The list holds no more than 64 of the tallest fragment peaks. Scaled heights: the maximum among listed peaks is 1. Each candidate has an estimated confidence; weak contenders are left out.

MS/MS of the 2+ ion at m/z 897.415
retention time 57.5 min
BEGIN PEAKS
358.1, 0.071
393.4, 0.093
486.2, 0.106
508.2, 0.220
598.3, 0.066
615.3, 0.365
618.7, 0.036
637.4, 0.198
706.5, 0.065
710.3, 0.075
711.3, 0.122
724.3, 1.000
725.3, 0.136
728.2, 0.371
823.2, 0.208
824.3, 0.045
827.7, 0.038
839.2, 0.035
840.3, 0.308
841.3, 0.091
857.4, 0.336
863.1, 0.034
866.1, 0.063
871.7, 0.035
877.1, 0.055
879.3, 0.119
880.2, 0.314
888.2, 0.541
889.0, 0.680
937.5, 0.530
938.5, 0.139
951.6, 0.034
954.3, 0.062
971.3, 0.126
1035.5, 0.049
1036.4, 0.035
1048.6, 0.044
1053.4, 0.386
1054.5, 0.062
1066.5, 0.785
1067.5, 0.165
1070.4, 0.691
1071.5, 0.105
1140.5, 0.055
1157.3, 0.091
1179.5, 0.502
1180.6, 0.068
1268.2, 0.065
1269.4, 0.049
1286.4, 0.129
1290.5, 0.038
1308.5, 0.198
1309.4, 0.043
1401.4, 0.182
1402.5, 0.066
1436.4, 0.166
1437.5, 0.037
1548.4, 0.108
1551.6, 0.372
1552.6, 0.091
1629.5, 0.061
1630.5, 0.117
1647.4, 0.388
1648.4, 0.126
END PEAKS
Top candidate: NQDQEIENVSEDFVK 99%
Modified residues: none
Monoisotopic mass: 1792.8115 Da
Protein match: Uridine kinase (SAMN02745229_01534, A0A1M5YJ35)
Observed mass: 1792.815 Da
Assignments:
724.3: y6+
1066.5: y9+
1070.4: b9+
888.2: p-H2O++
937.5: y8+
1179.5: y10+
1647.4: b14+
1053.4: b9-NH3+
1551.6: y13+
728.2: b6+
615.3: b5+
857.4: b7+
840.3: y14++ or b7-NH3+
508.2: y4+
823.2: y7+
637.4: y5+
1308.5: y11+
1401.4: b12+
1436.4: y12+
1067.5: y9+ isotope
938.5: y8+ isotope
725.3: y6+ isotope
1286.4: b11+
1648.4: b14+ isotope
971.3: b8+
711.3: b6-NH3+
1630.5: b14-NH3+
1548.4: b13+
486.2: b4+
1071.5: b9+ isotope
393.4: y3+
1552.6: y13+ isotope
1157.3: b10+
710.3: b6-H2O+
358.1: b3+
1180.6: y10+ isotope
1402.5: b12+ isotope
598.3: b5-NH3+
1268.2: b11-H2O+
954.3: b8-NH3+
1054.5: b9-NH3+ isotope
1629.5: b14-H2O+
1140.5: b10-NH3+
824.3: y7+ isotope
1048.6: y9-H2O+
1309.4: y11+ isotope
1290.5: y11-H2O+
1437.5: y12+ isotope
839.2: b7-H2O+

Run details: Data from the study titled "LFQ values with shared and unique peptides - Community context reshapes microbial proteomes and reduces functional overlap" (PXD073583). The sample: medium: YCFA medium. The digestion used trypsin. For these spectra the fragmentation method was CID. Low-resolution MS/MS; allow 0.5 m/z on fragment masses.